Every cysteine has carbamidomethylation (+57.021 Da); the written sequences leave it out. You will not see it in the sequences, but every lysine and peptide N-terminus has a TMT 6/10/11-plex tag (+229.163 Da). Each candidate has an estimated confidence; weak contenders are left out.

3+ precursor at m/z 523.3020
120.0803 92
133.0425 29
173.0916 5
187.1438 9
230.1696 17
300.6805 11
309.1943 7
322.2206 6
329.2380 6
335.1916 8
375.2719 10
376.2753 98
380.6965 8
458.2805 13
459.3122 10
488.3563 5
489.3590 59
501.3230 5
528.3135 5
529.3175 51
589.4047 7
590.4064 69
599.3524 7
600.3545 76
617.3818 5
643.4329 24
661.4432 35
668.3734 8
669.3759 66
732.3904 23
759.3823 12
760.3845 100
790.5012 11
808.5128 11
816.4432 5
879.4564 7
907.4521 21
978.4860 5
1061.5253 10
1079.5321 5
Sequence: VEAACFATIK - 0.99
Molecular formula: C65[13C]8H120N14[15N]2O19S; Calculated monoisotopic mass: 1566.8845 Da; Error: -0.2 ppm; Matched intensity: 81%; Precursor neutral mass: 1566.884 Da; Residues the ladder does not order: none
Fragment assignments:
- immonium F, 120.0803
- immonium C(cam), 133.0425
- internal-AT, 173.0916
- whole tag, 230.1696
- y4-H2O 2+, 322.2206
- b1, 329.2380
- y1, 376.2753
- b2, 458.2805
- y2, 489.3590
- a3, 501.3230
- b3, 529.3175
- y3, 590.4064
- b4, 600.3545
- y4-H2O, 643.4329
- y4, 661.4432
- a5, 732.3904
- b5, 760.3845
- y5-H2O, 790.5012
- y5, 808.5128
- a6, 879.4564
- b6, 907.4521
- b7, 978.4860
- b8-H2O, 1061.5253
- b8, 1079.5321

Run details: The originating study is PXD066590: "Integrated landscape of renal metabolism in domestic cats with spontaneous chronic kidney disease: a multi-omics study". The sample was prepared from Felis catus. Sample conditions: material: kidney medulla. The digesting enzyme was trypsin. Source instrument: Orbitrap Fusion Lumos.